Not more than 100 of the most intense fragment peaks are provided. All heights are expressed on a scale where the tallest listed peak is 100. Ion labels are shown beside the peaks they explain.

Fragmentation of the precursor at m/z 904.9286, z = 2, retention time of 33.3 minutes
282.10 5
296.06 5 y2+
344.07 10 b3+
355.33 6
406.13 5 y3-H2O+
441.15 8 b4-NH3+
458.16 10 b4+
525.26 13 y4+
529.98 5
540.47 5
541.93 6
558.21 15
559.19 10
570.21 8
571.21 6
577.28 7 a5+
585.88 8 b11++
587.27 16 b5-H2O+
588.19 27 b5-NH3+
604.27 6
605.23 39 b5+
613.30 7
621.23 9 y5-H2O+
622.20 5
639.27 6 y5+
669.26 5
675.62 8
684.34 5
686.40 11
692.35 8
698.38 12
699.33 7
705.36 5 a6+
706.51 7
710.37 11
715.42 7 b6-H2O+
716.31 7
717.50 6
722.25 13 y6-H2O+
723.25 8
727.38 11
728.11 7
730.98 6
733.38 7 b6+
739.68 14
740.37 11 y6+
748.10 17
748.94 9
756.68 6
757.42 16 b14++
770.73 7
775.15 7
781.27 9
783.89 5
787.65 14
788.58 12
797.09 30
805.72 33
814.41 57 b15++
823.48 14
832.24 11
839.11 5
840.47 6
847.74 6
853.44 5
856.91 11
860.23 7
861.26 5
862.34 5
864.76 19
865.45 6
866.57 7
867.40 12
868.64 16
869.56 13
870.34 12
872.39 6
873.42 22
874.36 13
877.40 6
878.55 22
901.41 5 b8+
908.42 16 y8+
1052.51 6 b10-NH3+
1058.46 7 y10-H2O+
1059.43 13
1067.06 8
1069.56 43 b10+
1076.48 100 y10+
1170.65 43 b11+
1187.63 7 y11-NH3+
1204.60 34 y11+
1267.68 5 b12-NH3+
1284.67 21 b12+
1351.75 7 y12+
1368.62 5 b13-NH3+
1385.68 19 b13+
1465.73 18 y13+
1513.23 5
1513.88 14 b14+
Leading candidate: NTQNFKPAPATNTQNY
Estimated probability: 99%
Not ruled out: -
Chemical formula: C78H117N23O27 | Calculated monoisotopic mass: 1807.8489 Da | Error: -3.5 ppm | Explained intensity: 50% | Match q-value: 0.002 | Observed mass: 1807.843 Da | Order not fixed by the main ion series: N1-Q3, P7-A8, P9-A10

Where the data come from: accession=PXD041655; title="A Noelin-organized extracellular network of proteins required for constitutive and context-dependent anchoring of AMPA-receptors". Species listed for the study: Mus musculus and Rattus norvegicus. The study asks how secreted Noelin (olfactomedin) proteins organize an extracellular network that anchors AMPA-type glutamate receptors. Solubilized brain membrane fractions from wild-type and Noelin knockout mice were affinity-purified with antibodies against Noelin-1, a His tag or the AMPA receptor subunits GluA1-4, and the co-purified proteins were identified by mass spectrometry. Experimental condition: method: Orbitrap Elite, nanoLC-MS/MS, CID top-10, positive; genotype: wild type; treatment: affinity purification with anti-GluA1-4 antibody mix. The peptides come from proteins digested with trypsin. The peptide ions were fragmented by CID. Fragment m/z values are accurate only to about 0.5.